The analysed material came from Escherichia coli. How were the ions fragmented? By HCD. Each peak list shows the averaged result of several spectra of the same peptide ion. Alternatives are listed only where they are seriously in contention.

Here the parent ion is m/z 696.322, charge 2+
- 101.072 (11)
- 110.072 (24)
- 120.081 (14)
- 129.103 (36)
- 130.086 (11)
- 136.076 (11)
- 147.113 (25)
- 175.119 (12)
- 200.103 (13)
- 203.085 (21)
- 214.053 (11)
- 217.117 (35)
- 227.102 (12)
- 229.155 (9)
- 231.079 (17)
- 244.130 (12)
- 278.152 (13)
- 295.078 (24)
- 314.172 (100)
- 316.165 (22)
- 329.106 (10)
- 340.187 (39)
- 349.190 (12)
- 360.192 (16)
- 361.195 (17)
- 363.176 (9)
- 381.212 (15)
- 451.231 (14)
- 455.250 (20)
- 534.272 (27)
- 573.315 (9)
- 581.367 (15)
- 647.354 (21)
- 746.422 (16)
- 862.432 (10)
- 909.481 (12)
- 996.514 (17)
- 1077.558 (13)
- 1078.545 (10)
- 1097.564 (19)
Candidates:
  M(+15.99)M(+15.99)TSYVIGQAMK, firm, 99%
Elemental formula: C58H98N14O19S3 | From protein: D-alanyl-D-alanine carboxypeptidase DacA (dacA, P0AEB2) | Residues whose order the peaks leave open: G8-Q9
Fragment matches:
- 101.072 (11) (Imm-Q)
- 110.072 (24) (unknown)
- 120.081 (14) (unknown)
- 129.103 (36) (y1-H2O)
- 130.086 (11) (y1-NH3)
- 136.076 (11) (Imm-Y)
- 147.113 (25) (y1)
- 175.119 (12) (unknown)
- 200.103 (13) (unknown)
- 203.085 (21) (unknown)
- 214.053 (11) (unknown)
- 217.117 (35) (unknown)
- 227.102 (12) (unknown)
- 229.155 (9) (unknown)
- 231.079 (17) (b2-CH4SO)
- 244.130 (12) (unknown)
- 278.152 (13) (y2)
- 295.078 (24) (b2)
- 314.172 (100) (unknown)
- 316.165 (22) (unknown)
- 329.106 (10) (unknown)
- 340.187 (39) (unknown)
- 349.190 (12) (y3)
- 360.192 (16) (unknown)
- 361.195 (17) (unknown)
- 363.176 (9) (unknown)
- 381.212 (15) (unknown)
- 451.231 (14) (unknown)
- 455.250 (20) (y8 2+)
- 534.272 (27) (y5)
- 573.315 (9) (unknown)
- 581.367 (15) (unknown)
- 647.354 (21) (y6)
- 746.422 (16) (y7)
- 862.432 (10) (unknown)
- 909.481 (12) (y8)
- 996.514 (17) (y9)
- 1077.558 (13) (unknown)
- 1078.545 (10) (unknown)
- 1097.564 (19) (y10)